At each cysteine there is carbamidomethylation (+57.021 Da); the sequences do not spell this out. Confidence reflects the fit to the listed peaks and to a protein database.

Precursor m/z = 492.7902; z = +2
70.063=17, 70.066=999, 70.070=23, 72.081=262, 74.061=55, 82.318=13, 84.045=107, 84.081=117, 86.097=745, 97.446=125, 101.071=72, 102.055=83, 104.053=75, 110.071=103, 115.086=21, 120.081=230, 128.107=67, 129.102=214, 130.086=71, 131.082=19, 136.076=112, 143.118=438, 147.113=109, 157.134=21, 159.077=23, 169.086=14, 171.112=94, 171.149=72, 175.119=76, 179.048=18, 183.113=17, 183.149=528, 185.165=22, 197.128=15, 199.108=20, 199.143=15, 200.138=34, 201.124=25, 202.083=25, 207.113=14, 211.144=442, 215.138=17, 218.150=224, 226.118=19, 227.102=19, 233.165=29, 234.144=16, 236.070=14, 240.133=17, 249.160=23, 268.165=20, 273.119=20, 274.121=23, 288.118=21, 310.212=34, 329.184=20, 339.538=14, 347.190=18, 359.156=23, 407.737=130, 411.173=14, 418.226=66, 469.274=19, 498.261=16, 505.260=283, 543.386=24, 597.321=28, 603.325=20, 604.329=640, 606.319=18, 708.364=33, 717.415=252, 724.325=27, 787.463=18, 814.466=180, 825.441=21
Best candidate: GLPLVSAEAK (confidence 0.99)
Modifications: none
Formula: C44H77N11O14
Calculated mass: 983.5651 Da
Intensity explained: 79%
Backbone bonds with an ion: 8 of 9
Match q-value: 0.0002
Taxon: Mus musculus
Assignments:
70.066: immonium P
86.097: immonium L/I
604.329: y6
183.149: internal LP-CO
211.144: internal LP
143.118: a2
505.260: y5
72.081: immonium V
717.415: y7
218.150: y2
129.102: y1-H2O
814.466: y8
407.737: y8++
84.081: immonium K-NH3
147.113: y1
84.045: immonium E-H2O
171.112: b2
102.055: immonium E
130.086: y1-NH3
418.226: y4
200.138: y2-H2O
310.212: internal PLV
597.321: internal PLVSAE
201.124: y2-NH3
359.156: internal SAEA
159.077: internal SA
288.118: internal SAE
268.165: b3
329.184: y3-H2O
131.082: internal SA-CO
347.190: y3

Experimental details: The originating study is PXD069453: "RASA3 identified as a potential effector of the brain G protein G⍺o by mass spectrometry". The sample was obtained from Mus musculus. Conditions of this sample: material: whole brain lysate immunoprecipitate; treatment: control IgG IP; extract: gel plug in-gel tryptic digest. Enzymatic digestion was performed using trypsin. Acquired on Q Exactive Plus with HCD.